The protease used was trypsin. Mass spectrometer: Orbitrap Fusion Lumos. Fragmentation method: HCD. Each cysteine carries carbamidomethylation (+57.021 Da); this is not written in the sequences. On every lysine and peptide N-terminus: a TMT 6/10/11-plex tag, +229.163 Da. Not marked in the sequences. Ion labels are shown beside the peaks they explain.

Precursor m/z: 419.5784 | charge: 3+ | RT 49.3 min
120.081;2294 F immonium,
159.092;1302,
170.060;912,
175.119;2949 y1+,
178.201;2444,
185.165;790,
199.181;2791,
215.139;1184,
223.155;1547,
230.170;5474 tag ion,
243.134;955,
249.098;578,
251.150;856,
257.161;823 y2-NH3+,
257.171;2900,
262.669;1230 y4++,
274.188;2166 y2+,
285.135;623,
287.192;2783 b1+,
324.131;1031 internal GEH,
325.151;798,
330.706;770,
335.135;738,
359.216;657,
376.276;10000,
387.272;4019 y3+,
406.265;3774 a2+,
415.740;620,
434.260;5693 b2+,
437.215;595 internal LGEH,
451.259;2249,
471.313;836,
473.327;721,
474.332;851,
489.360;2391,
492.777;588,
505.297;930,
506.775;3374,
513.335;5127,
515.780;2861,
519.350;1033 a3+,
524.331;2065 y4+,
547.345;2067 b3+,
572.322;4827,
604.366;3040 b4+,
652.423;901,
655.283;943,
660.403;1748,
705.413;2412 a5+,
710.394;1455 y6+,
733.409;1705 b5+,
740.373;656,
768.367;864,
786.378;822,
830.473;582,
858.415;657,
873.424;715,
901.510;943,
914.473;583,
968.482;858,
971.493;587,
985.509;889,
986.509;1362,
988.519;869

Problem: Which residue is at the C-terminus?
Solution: The residue is arginine (R).

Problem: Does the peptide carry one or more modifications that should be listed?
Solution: No reportable modification.

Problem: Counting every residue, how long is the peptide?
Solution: Its length is 9 residues.

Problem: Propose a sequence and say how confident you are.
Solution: GFLGEHIVR [0.90]

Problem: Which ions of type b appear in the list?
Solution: b1, b2, b3, b4 and b5.